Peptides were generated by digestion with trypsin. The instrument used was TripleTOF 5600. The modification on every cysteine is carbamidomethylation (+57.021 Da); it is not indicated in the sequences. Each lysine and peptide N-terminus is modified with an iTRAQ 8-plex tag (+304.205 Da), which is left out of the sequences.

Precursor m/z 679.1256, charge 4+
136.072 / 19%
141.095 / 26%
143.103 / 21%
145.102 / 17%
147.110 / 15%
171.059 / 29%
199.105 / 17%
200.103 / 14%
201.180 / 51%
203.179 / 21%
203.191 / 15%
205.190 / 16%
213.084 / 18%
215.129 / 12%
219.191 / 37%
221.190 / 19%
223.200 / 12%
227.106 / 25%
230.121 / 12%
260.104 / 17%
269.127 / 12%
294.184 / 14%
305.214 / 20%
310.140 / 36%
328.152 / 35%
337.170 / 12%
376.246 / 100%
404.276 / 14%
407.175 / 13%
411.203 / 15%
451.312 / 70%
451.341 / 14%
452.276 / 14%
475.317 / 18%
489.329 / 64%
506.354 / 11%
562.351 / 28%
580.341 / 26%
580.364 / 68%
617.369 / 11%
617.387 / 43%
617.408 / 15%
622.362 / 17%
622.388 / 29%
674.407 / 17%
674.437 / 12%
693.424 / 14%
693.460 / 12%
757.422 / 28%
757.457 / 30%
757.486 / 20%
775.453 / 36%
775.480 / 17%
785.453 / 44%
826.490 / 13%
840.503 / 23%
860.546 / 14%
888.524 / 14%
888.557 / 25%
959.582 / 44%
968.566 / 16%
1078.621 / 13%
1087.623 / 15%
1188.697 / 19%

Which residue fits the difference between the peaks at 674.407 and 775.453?
gap=101.046; residue=threonine (T); residue mass=101.048

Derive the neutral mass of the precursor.
Evaluating 4 × (m/z − 1.00728) gives 2712.473 Da.

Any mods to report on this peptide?
None to report.

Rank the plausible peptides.
- ALQGTIAQTPETVMQFLEK (confidence 99%)

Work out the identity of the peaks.
451.312: y1 +K | 580.364: y2 +E | 693.424: y3 +L | 840.503: y4 +F | 968.566: y5 +Q | 376.246: b1 +A | 489.329: b2 +L | 617.387: b3 +Q | 674.407: b4 +G | 775.453: b5 +T | 888.557: b6 +I | 959.582: b7 +A | 1087.623: b8 +Q | 1188.697: b9 +T | 562.351: y2-H2O | 757.457: b5-H2O | 860.546: a6

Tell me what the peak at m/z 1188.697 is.
The ion observed at m/z 1188.697 is b9. It represents the first 9 residues (ALQGTIAQT), charge 1+.